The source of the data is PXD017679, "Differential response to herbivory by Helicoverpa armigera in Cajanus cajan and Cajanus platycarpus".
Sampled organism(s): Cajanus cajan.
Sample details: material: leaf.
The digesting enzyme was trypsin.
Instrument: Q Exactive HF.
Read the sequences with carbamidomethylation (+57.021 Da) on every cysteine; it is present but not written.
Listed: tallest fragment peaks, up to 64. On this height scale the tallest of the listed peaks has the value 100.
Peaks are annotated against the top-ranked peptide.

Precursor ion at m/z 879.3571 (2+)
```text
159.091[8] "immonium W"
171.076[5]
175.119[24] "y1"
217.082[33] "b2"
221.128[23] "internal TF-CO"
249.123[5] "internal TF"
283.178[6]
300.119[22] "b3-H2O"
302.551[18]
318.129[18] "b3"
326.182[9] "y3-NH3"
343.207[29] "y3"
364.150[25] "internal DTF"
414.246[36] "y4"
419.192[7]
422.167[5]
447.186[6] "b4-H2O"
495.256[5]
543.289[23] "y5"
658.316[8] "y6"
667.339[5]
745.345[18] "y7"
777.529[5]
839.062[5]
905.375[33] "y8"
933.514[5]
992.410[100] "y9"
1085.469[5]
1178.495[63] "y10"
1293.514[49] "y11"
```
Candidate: TDTFDWSCSDEAPAR, firm, 99%
PTMs: only the fixed ones
Calculated mass: 1756.6999 Da
Error: -0.1 ppm
Backbone bonds with an ion: 12 of 14
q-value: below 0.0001
Protein match: Pyruvate kinase (KK1_020749, A0A151UB50)
Position in protein: 422-436
Taxon: Cajanus cajan
Precursor neutral mass: 1756.700 Da
Stretches of unproven order: T1-D2, P13-A14